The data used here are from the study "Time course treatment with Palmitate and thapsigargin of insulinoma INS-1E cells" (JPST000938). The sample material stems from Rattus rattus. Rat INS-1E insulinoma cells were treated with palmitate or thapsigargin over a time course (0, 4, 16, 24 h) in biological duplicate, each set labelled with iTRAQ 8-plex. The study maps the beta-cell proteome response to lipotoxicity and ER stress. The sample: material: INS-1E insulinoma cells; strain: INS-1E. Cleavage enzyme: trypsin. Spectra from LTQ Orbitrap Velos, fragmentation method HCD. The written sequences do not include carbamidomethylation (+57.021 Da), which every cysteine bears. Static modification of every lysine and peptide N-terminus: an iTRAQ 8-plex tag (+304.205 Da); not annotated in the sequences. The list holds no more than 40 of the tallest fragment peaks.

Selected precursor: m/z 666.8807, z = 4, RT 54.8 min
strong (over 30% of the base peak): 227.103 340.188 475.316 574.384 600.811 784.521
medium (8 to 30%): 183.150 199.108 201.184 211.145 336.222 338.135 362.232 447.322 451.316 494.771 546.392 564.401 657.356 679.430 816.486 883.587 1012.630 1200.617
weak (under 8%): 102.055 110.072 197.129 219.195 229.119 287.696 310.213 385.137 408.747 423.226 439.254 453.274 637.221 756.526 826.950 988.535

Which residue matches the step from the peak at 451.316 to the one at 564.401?
Delta = 113.085; match: leucine or isoleucine (L/I) (residue mass 113.084).

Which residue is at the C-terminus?
Lysine, i.e. K.

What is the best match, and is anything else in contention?
GIVPIVEPEILPDGDHDLK
Conf.: very strong, 99%

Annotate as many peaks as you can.
102.055 immonium E; 110.072 immonium H; 183.150 int(PI-CO); 197.129 int(VP); 199.108 int(EP-CO); 211.145 int(PI); 227.103 int(EP); 229.119 int(VE); 310.213 int(IVP); 340.188 int(PEI); 362.232 b1; 385.137 int(PDGD); 408.747 y4²⁺; 439.254 int(PIVE); 447.322 a2; 451.316 y1; 453.274 int(PEIL); 475.316 b2; 494.771 y6²⁺; 546.392 a3; 564.401 y2; 574.384 b3; 600.811 y8²⁺; 637.221 int(PDGDHD); 657.356 y9²⁺; 679.430 y3; 756.526 a5; 784.521 b5; 816.486 y4; 826.950 y12²⁺; 883.587 b6; 988.535 y6; 1012.630 b7; 1200.617 y8

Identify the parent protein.
Fructose-bisphosphate aldolase C (Aldoc, P09117, Rattus norvegicus), residues 182 to 200; the same sequence is also encoded elsewhere (other genes: 2).

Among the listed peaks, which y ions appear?
y1, y2, y3, y4, y6, y8, y9 and y12.

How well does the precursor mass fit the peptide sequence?
The error is -2.2 ppm, given a calculated m/z of 666.8822.

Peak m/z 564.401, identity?
m/z 564.401 corresponds to y2, i.e. the last 2 residues (LK), charge 1+.